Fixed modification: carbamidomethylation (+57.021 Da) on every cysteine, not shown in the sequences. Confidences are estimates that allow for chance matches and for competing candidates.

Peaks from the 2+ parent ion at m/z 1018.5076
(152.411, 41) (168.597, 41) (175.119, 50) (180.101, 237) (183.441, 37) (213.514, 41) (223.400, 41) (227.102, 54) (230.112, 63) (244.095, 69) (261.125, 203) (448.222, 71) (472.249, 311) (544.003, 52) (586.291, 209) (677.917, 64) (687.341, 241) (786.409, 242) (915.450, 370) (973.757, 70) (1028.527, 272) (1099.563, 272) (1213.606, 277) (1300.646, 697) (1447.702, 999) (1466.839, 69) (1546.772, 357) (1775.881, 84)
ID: LM(ox)TQVFSNALEVTNPEAR, 99%
Mods: oxidation on M2; Formula: C87H142N24O30S; Calculated mass: 2035.0044 Da; Share of listed intensity explained: 85%; Backbone bonds with an ion: 13 of 17; From protein: Uncharacterized protein (MEDL_62771, A0A8S3V8T9); Location: 293-310; Taxon: Mytilus edulis; Order not shown by the fragments: L1-M2, T3-Q4, P15-A17
Peak identities: 175.119 y1, 472.249 y4, 586.291 y5, 687.341 y6, 786.409 y7, 915.450 y8, 1028.527 y9, 1099.563 y10, 1213.606 y11, 1300.646 y12, 1447.702 y13, 1546.772 y14, 1775.881 y16, 261.125 b2, 227.102 PE internal, 230.112 TQ internal

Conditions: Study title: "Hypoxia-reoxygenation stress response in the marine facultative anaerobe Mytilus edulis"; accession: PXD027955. The biological material was derived from Mytilus edulis. Sample conditions: material: digestive gland mitochondria; extract: phosphoprotein enrichment; treatment: hypoxia-reoxygenation (10 min anoxia, 15 min reoxygenation). The digest was prepared with trypsin. Mass spectrometer used: Q Exactive.